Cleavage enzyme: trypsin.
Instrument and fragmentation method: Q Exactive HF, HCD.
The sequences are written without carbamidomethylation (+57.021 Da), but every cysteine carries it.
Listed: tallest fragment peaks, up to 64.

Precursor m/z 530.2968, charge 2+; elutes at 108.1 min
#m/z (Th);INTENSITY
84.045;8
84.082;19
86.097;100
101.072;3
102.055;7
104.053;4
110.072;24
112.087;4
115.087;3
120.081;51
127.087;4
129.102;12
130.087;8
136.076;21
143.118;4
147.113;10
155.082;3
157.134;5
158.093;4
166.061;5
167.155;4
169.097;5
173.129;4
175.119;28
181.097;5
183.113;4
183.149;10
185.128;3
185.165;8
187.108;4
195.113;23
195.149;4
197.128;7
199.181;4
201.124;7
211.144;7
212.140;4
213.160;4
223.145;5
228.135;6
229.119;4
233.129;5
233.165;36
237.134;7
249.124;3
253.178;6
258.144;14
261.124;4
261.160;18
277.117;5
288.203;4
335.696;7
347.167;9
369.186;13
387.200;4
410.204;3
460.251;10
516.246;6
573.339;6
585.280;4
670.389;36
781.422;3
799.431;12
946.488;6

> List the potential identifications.
IFEPILGDR
P(correct): 99%

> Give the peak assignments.
84.045 imm(E-H2O); 86.097 imm(L/I); 102.055 imm(E); 112.087 imm(R-NH3); 120.081 imm(F); 158.093 y1-NH3; 175.119 y1; 183.149 int(PI-CO); 211.144 int(PI); 233.165 a2; 249.124 int(FE-CO); 261.160 b2; 277.117 int(FE); 335.696 y6(2+); 347.167 y3; 460.251 y4; 573.339 y5; 670.389 y6; 781.422 y7-H2O; 799.431 y7

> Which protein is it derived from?
DNA polymerase delta catalytic subunit (F10C2.4, P90829, Caenorhabditis elegans), residues 939 to 947.

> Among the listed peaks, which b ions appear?
b2.